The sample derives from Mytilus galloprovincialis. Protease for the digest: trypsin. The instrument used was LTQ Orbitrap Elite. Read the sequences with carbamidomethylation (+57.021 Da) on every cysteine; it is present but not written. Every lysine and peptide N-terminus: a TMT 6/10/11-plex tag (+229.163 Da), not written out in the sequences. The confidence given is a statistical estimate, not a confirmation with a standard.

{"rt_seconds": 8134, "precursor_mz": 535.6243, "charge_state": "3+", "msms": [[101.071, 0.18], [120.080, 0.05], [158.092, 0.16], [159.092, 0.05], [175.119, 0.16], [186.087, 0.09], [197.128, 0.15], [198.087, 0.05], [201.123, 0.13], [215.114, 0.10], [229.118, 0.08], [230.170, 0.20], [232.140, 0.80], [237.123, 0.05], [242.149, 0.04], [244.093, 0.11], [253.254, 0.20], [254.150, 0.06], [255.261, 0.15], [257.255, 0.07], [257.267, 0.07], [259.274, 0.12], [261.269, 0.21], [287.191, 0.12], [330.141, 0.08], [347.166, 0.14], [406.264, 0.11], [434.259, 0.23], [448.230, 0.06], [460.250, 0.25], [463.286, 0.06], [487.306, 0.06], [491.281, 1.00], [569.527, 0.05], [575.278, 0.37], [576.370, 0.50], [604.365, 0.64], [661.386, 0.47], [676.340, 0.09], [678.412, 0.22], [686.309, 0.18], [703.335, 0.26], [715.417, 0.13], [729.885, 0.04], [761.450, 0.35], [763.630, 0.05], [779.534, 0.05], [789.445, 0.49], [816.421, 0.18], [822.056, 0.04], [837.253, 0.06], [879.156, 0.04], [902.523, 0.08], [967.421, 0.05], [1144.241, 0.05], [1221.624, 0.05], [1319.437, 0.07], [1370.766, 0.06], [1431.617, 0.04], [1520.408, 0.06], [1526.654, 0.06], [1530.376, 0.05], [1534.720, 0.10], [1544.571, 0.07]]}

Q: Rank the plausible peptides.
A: {"GFGLGQIQDIDGR": "99%"}

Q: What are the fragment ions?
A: {"imm. Q": 101.071, "imm. F": 120.080, "y_1-NH3": 158.092, "y_1": 175.119, "internal-GQ": 186.087, "internal-DI-CO": 201.123, "y_2-NH3": 215.114, "internal-DI": 229.118, "intact tag": 230.170, "y_2": 232.140, "internal-QI": 242.149, "internal-QD": 244.093, "b_1": 287.191, "y_3-NH3": 330.141, "y_3": 347.166, "a_2": 406.264, "b_2": 434.259, "y_4": 460.250, "a_3": 463.286, "b_3": 491.281, "y_5": 575.278, "a_4": 576.370, "b_4": 604.365, "b_5": 661.386, "y_6-NH3": 686.309, "y_6": 703.335, "a_6": 761.450, "b_6": 789.445, "y_7": 816.421, "b_7": 902.523}

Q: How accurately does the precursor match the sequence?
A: Calculated m/z 535.6246 implies an error of -0.6 ppm.

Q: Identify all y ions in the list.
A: y1, y2, y3, y4, y5, y6 and y7.

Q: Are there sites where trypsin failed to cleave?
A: Missed cleavages: none.

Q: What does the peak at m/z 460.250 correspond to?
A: Ion: y_4. m/z: 460.250. Corresponds to the last 4 residues (IDGR), charge 1+.